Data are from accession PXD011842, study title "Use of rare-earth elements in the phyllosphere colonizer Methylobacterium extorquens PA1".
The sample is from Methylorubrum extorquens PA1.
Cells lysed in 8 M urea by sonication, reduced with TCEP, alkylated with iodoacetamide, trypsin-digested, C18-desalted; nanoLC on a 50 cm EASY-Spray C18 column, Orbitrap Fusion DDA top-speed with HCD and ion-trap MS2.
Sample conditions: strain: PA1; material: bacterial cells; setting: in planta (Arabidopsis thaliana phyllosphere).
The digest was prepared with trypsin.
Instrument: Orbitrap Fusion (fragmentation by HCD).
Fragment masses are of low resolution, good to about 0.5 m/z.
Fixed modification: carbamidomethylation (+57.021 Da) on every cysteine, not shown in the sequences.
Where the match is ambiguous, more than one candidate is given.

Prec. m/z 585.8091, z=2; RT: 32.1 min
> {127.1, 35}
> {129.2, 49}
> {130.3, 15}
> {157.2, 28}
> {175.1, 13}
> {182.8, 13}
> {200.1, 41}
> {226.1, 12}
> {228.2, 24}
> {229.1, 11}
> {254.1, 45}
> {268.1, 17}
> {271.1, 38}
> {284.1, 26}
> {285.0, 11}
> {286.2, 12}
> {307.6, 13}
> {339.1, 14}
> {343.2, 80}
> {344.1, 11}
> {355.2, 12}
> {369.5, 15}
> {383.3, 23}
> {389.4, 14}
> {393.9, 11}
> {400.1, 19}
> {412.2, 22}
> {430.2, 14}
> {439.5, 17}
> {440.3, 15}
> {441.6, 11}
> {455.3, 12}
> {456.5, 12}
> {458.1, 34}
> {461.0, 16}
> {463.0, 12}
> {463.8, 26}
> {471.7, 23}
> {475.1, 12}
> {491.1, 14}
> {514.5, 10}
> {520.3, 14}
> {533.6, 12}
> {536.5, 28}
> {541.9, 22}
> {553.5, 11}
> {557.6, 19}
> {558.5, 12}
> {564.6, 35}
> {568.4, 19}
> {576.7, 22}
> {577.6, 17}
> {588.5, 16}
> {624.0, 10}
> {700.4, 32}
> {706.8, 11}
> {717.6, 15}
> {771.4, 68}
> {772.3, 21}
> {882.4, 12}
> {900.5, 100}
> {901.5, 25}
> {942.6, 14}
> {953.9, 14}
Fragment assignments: y1+ (175.1); y3+ (343.2); y4+ (458.1); y6+ (700.4); y7+ (771.4); y8+ (900.5); b2+ (271.1); b3+ (400.1); y1-H2O+ (157.2); y2-H2O+ (228.2); y8-H2O+ (882.4); b2-NH3+ (254.1); b3-NH3+ (383.3); prec-H2O++ (576.7); y7+ 13C (772.3); y8+ 13C (901.5)
Plausible peptides:
- [Carbamyl]-VKEALEDPAR, probability 75%
- VK[Carbamyl]EALEDPAR, probability 10%